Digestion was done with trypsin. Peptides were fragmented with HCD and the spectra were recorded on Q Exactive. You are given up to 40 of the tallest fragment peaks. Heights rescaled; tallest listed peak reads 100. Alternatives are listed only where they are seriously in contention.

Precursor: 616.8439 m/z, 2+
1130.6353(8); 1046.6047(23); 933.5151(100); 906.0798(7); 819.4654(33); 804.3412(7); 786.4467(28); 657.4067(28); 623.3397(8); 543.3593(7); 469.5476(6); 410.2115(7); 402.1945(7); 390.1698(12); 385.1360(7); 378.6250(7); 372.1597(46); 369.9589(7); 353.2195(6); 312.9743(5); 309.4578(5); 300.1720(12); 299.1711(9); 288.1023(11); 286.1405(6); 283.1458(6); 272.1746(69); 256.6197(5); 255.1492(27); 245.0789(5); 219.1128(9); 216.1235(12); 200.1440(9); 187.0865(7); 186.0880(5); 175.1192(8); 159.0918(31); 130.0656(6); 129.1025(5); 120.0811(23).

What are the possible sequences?
WLFENAALLR - secure, 99%

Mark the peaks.
120.0811,Imm-F
159.0918,Imm-W
175.1192,y(1)
186.0880,NA internal
272.1746,a(2)
300.1720,b(2)
543.3593,y(5)
657.4067,y(6)
786.4467,y(7)
933.5151,y(8)
1046.6047,y(9)